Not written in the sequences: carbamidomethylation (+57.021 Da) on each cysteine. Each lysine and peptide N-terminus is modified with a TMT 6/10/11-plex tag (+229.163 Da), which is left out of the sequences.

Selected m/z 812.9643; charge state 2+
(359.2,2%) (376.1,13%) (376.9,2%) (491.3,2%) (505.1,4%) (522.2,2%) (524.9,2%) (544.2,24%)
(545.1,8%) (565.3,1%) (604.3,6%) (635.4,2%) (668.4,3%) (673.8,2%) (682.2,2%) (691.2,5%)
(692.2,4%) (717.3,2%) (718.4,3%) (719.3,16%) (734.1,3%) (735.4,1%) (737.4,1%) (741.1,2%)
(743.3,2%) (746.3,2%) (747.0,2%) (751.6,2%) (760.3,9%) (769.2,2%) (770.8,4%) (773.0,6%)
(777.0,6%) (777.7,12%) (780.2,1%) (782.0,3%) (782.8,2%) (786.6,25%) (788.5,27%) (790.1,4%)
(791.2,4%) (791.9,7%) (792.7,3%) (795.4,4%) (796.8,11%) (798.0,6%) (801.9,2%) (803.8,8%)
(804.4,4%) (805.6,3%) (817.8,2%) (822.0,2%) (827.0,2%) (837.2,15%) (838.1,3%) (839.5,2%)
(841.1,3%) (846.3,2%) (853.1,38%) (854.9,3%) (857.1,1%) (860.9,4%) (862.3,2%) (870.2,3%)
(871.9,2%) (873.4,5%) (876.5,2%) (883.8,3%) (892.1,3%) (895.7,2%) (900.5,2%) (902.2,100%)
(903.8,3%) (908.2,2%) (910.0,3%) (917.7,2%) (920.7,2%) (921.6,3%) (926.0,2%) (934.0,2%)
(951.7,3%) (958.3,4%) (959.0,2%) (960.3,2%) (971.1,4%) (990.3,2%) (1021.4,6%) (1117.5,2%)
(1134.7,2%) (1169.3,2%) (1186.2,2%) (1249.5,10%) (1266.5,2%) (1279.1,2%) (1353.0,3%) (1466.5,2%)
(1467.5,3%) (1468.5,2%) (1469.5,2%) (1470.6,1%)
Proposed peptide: EYLSDALLDK, 99%
Modifications: only the fixed ones; Molecular formula: C68[13C]8H123N13[15N]2O23; Monoisotopic mass: 1623.9125 Da; Precursor mass error: +0.9 ppm; Matched intensity: 17%; Backbone bonds with an ion: 5 of 9
Peak identities:
788.5 → y5
837.2 → b5
376.1 → y1
1249.5 → b9
803.8 → prec-H2O²⁺
604.3 → y3
1021.4 → b7
838.1 → b5 iso1
491.3 → y2
717.3 → y4

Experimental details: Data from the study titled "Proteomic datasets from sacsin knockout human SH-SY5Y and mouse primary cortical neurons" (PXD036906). The sample comes from Mus musculus. Proteolysis: trypsin. Note that fragmentation was by CID. Fragment masses are of low resolution, good to about 0.5 m/z.